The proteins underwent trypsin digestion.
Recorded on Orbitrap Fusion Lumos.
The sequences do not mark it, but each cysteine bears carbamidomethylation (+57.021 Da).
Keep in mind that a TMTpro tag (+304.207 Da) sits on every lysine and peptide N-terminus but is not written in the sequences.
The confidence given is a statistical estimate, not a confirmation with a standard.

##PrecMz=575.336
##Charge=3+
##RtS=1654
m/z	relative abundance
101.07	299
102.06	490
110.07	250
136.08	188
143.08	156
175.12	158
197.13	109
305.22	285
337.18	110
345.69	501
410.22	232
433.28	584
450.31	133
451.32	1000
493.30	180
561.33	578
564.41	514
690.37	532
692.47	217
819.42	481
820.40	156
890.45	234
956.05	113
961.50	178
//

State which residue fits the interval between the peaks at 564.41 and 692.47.
The interval measures 128.06 and matches glutamine (Q), residue mass 128.06.

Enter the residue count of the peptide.
The peptide is 10 residues long.

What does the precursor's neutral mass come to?
It comes to 1722.986 Da, via (m/z − 1.00728) × 3.

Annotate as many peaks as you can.
101.07 Q immonium | 102.06 E immonium | 143.08 internal AA | 305.22 tag ion | 433.28 b1+ | 451.32 y1+ | 561.33 b2+ | 564.41 y2+ | 690.37 b3+ | 692.47 y3+ | 819.42 b4+ | 890.45 b5+ | 961.50 b6+

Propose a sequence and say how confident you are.
QQEEAAAQLK - 0.99

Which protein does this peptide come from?
Regulator of nonsense transcripts 2 (Upf2, A2AT37), residues 112 to 121.